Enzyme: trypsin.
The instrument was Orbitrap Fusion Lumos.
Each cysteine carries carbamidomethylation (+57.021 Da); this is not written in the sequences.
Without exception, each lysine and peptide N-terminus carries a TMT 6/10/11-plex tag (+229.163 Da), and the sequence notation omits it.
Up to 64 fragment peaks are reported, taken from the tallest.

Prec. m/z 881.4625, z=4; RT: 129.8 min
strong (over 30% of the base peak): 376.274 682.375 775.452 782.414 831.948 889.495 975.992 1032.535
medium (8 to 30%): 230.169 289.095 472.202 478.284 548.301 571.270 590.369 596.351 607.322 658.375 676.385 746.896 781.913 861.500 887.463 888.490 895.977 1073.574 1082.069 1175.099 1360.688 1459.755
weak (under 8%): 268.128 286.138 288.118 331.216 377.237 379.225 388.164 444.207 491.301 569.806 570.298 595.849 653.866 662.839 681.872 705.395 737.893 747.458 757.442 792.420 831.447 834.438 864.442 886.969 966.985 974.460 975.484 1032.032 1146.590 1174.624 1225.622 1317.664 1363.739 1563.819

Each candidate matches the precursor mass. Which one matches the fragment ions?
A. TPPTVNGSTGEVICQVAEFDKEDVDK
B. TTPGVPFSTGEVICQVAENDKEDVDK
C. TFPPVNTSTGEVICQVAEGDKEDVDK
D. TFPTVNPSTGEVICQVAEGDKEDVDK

Chosen: D (TFPTVNPSTGEVICQVAEGDKEDVDK). For the b and y ions, the match counts are 9 for A, 10 for B, 26 for C and 30 for D.

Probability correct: 0.99
Peak identities:
| m/z | ion |
|---|---|
| 230.169 | tag ion |
| 268.128 | int. PST-18 |
| 286.138 | int. PST |
| 288.118 | int. TGE |
| 289.095 | int. CQ |
| 331.216 | b1 |
| 376.274 | y1 |
| 388.164 | int. CQV |
| 472.202 | int. PSTGE |
| 478.284 | b2 |
| 491.301 | y2 |
| 571.270 | int. PSTGEV |
| 590.369 | y3 |
| 596.351 | y6(2+) |
| 653.866 | y7(2+) |
| 658.375 | b4-18 |
| 676.385 | b4 |
| 682.375 | y8(2+) |
| 705.395 | y4 |
| 737.893 | y9-18(2+) |
| 746.896 | y9(2+) |
| 747.458 | a5 |
| 757.442 | b5-18 |
| 775.452 | b5 |
| 782.414 | y10(2+) |
| 831.948 | y11(2+) |
| 834.438 | y5 |
| 861.500 | a6 |
| 886.969 | y12-18(2+) |
| 887.463 | y12-17(2+) |
| 889.495 | b6 |
| 895.977 | y12(2+) |
| 966.985 | y13-18(2+) |
| 975.992 | y13(2+) |
| 1032.535 | y14(2+) |
| 1073.574 | b8 |
| 1082.069 | y15(2+) |
| 1146.590 | y16(2+) |
| 1174.624 | b9 |
| 1175.099 | y17(2+) |
| 1225.622 | y18(2+) |
| 1317.664 | y20(2+) |
| 1360.688 | b11 |
| 1363.739 | y8 |
| 1459.755 | b12 |
| 1563.819 | y10 |